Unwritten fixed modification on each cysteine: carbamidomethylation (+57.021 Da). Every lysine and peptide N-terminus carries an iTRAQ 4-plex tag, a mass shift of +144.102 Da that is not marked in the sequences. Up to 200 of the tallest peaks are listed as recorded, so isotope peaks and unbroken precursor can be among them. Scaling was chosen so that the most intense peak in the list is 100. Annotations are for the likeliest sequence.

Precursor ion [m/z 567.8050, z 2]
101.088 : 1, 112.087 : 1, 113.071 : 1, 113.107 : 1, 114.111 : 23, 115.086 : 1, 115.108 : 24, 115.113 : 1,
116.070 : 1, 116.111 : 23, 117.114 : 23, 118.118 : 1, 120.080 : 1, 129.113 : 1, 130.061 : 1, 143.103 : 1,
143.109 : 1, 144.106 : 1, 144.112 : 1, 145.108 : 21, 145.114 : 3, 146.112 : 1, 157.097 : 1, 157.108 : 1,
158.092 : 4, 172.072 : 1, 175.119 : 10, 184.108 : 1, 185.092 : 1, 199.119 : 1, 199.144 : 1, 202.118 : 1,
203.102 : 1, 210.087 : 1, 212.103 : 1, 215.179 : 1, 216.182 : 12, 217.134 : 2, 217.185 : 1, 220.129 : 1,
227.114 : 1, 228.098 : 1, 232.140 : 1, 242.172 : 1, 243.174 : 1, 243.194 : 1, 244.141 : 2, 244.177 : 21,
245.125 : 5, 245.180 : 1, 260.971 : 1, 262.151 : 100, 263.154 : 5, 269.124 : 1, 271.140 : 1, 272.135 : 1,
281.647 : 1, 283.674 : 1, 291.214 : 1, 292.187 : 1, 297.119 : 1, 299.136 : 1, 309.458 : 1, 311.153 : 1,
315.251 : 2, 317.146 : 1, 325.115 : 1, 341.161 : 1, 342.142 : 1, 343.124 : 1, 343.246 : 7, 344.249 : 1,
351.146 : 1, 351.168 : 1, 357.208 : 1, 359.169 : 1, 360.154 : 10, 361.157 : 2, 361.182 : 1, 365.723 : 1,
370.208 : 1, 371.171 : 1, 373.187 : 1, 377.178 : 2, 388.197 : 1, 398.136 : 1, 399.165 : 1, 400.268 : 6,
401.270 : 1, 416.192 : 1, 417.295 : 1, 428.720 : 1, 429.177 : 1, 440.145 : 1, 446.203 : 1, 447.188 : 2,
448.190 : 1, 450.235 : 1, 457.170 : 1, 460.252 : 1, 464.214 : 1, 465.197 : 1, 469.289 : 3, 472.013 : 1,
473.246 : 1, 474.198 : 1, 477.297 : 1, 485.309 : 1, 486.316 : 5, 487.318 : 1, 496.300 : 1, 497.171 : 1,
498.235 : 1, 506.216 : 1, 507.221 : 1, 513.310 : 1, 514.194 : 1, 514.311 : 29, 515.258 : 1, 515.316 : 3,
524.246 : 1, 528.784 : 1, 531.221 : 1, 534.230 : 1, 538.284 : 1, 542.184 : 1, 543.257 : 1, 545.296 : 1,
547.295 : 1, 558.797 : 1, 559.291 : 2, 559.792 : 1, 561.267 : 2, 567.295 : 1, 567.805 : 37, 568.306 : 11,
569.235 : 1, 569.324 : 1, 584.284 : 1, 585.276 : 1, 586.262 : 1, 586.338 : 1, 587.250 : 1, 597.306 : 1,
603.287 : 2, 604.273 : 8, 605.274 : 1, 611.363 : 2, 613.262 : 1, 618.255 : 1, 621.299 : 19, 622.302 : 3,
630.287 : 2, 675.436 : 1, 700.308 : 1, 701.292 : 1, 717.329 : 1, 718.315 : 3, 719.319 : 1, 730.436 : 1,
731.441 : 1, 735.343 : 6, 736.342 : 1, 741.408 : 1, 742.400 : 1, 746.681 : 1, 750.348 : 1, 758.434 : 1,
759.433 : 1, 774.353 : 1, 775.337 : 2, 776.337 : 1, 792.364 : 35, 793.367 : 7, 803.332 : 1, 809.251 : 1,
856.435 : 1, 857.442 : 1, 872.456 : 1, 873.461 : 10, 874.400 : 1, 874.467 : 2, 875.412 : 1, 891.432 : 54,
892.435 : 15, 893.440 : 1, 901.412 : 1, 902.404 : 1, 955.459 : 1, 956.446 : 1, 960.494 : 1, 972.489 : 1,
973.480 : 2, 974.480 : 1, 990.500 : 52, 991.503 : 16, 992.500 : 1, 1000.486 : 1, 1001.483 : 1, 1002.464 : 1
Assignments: 112.087 Imm-R-NH3; 114.111 reporter; 115.108 reporter; 115.113 reporter; 116.111 reporter; 117.114 reporter; 118.118 reporter 13C; 120.080 Imm-F; 129.113 Imm-R; 145.108 whole tag; 146.112 whole tag 13C; 157.097 VG internal; 157.108 y1-H2O+; 158.092 y1-NH3+; 172.072 GN internal; 175.119 y1+; 184.108 NP-CO internal; 212.103 NP internal; 216.182 a1+; 217.185 a1+ 13C; 244.141 y2-H2O+; 244.177 b1+; 245.125 y2-NH3+; 245.180 b1+ 13C; 262.151 y2+; 263.154 y2+ 13C; 269.124 GNP internal; 271.140 VGN internal; 311.153 y5++; 315.251 a2+; 343.246 b2+; 344.249 b2+ 13C; 359.169 y3-H2O+; 360.154 y3-NH3+; 361.157 y3-NH3+ 13C; 377.178 y3+; 400.268 b3+; 401.270 b3+ 13C; 416.192 GNPF internal; 447.188 PFDS internal; 448.190 PFDS internal 13C; 474.198 NPFD internal; 486.316 a4+; 487.318 a4+ 13C; 496.300 b4-H2O+; 507.221 y4-NH3+; 514.311 b4+; 515.316 b4+ 13C; 524.246 y4+; 558.797 p-H2O++; 559.291 p-NH3++; 559.792 p-NH3++ 13C; 567.805 p++; 568.306 p++ 13C; 603.287 y5-H2O+; 604.273 y5-NH3+; 605.274 y5-NH3+ 13C; 611.363 b5+; 621.299 y5+; 622.302 y5+ 13C; 717.329 y6-H2O+; 718.315 y6-NH3+; 719.319 y6-NH3+ 13C; 730.436 a6+; 731.441 a6+ 13C; 735.343 y6+; 736.342 y6+ 13C; 741.408 b6-NH3+; 758.434 b6+; 759.433 b6+ 13C; 774.353 y7-H2O+; 775.337 y7-NH3+; 776.337 y7-NH3+ 13C; 792.364 y7+; 793.367 y7+ 13C; 856.435 b7-NH3+; 857.442 b7-NH3+ 13C; 873.461 b7+; 874.400 y8-NH3+; 874.467 b7+ 13C; 891.432 y8+; 892.435 y8+ 13C; 893.440 y8+ 13C2; 960.494 b8+
Proposed peptide: VVGNPFDSR 0.99
PTMs: only the fixed ones | Bond coverage: 8 of 8 | Observed mass: 1133.595 Da | Residues the ladder does not order: none

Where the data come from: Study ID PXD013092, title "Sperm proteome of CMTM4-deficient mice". organism=Mus musculus. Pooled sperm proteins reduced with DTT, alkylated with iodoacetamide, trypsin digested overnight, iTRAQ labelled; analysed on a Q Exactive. Recorded for this sample: material: sperm; itraq mix: Cmtm4 knockout and wild type. enzyme=trypsin. Data were collected on Q Exactive.